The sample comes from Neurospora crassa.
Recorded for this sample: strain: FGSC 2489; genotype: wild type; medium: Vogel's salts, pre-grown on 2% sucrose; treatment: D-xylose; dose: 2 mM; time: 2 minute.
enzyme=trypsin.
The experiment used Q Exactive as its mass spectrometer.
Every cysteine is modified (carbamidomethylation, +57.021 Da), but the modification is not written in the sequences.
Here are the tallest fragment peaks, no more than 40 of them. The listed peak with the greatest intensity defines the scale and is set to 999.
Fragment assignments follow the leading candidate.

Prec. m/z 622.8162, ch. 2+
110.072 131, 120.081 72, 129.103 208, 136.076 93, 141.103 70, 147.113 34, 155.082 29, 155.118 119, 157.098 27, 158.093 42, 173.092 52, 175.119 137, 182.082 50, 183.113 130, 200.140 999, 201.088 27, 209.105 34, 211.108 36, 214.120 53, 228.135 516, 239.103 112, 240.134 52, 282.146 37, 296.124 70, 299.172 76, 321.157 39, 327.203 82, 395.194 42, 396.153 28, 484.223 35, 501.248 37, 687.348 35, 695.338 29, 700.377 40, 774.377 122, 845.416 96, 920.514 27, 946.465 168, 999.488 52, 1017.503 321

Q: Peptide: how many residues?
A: 11 amino acid residues.

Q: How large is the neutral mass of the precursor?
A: M = (m/z − 1.00728) × 2 = 1243.618 Da.

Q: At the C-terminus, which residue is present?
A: Arginine [R].

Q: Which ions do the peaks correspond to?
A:
mz,ion
136.076,immonium Y
155.082,internal AT-H2O
158.093,y_1-NH3
173.092,internal AT
175.119,y_1
200.140,a_2
211.108,b_2-NH3
228.135,b_2
282.146,b_3-NH3
299.172,b_3
321.157,y_2-NH3
484.223,y_3-NH3
501.248,y_3
687.348,y_5
774.377,y_6
845.416,y_7
946.465,y_8
999.488,y_9-H2O
1017.503,y_9

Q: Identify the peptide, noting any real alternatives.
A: NIATASSVYYR
Certainty: 0.99